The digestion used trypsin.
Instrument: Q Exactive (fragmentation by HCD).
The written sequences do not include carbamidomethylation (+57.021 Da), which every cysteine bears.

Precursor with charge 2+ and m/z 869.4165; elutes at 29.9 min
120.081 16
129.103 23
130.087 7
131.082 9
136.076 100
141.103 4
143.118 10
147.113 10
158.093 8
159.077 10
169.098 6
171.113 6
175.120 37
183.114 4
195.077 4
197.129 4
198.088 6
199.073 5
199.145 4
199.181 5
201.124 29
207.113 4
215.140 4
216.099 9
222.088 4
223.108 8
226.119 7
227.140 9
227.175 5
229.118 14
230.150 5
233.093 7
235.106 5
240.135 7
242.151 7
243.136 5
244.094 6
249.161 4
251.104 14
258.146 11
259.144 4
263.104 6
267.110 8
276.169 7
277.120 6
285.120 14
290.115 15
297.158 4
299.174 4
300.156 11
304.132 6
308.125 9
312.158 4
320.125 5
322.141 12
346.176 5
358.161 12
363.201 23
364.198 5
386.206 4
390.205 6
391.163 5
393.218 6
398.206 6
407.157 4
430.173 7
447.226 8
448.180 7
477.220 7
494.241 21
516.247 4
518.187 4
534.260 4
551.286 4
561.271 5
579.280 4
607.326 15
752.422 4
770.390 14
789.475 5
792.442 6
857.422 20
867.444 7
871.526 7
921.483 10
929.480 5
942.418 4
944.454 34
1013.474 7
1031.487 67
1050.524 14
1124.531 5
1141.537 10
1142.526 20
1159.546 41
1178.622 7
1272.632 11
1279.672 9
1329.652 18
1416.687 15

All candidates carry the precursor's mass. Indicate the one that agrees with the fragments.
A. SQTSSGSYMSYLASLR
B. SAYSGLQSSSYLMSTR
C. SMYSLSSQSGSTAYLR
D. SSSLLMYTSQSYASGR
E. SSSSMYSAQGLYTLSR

Choice B, SAYSGLQSSSYLMSTR. Tally of matched b and y ions: 2 for A, 17 for B, 1 for C, 2 for D and 2 for E.

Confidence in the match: high
Fragment assignments:
a2	131.082
immonium Y	136.076
GL-CO internal	143.118
y1-NH3	158.093
b2	159.077
GL internal	171.113
y1	175.120
QS-H2O internal	198.088
QS internal	216.099
YS-CO internal	223.108
YS-H2O internal	233.093
SGL-H2O internal	240.135
LQ internal	242.151
YS internal	251.104
SGL internal	258.146
y2-NH3	259.144
y2	276.169
YSG-H2O internal	290.115
GLQ internal	299.174
b3-H2O	304.132
YSG internal	308.125
b3	322.141
y3-NH3	346.176
y3	363.201
SGLQ internal	386.206
b4-H2O	391.163
b5-H2O	448.180
y4	494.241
y9++	516.247
a6	551.286
b6-H2O	561.271
b6	579.280
y5	607.326
y6	770.390
y7	857.422
y8	944.454
y9-H2O	1013.474
y9	1031.487
y10-H2O	1141.537
y10-NH3	1142.526
y10	1159.546
y11	1272.632
y12	1329.652
y13	1416.687